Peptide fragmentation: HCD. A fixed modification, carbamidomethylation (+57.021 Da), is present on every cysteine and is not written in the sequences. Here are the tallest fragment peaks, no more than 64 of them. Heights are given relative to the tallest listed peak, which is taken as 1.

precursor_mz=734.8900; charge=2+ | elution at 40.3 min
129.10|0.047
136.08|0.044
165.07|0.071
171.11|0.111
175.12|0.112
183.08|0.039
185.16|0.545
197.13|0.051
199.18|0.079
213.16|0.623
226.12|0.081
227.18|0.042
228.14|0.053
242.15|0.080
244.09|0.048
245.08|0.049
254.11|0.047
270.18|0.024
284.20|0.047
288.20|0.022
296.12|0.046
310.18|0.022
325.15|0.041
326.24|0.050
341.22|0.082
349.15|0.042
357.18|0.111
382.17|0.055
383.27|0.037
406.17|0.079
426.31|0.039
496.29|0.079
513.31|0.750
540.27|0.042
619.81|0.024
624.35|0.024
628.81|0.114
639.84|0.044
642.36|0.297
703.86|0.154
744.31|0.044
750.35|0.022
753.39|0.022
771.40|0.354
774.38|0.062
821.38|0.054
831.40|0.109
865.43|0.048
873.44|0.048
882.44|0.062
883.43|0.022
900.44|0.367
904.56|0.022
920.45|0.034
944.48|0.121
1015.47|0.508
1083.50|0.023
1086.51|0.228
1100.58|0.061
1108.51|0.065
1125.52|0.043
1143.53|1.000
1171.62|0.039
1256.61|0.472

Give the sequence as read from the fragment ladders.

Neutral precursor mass: 1467.765 Da, from m/z 734.8900 at charge 2+.

y ions read from the C-terminal end; the starting point is water plus a proton (19.018):
y1 175.12: +156.10 = R
y2 288.20: +113.08 = L/I
y4 513.31: +225.11 = possibly P + Q (order not shown)
y5 642.36: +129.05 = E
y6 771.40: +129.04 = E
y7 900.44: +129.04 = E
y8 1015.47: +115.03 = D
y9 1086.51: +71.04 = A
y10 1143.53: +57.02 = G
y11 1256.61: +113.08 = L/I
Whole peptide (MH+) minus the last y ion: 212.16 = possibly L/I + V (order not shown)

From a start of one proton (1.007), the b ions read from the N-terminal end:
b2 213.16: +212.15 = possibly L/I + V (order not shown)
b3 326.24: +113.08 = L/I
b4 383.27: +57.03 = G

Together the steps give [212.15]LGADEEE[225.11]LR, with each open stretch written as its mass. I and L are not distinguished.

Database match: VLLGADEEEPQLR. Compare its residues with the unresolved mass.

212.15 = VL (calculated 212.152)
225.11 = PQ (calculated 225.111)
Calculated mass 1467.757 Da; observed 1467.765 Da.

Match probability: 0.99
Peak identities:
175.12	y1
288.20	y2
513.31	y4
642.36	y5
771.40	y6
900.44	y7
1015.47	y8
1086.51	y9
1143.53	y10
1256.61	y11
628.81	y11++
213.16	b2
326.24	b3
383.27	b4
496.29	y4-NH3
624.35	y5-H2O
753.39	y6-H2O
882.44	y7-H2O
1125.52	y10-H2O
619.81	y11-H2O++
185.16	a2
171.11	int LG
199.18	int LL-CO
226.12	int PQ
227.18	int LL
242.15	int QL
244.09	int GAD
245.08	int DE
284.20	int LLG
357.18	int LGAD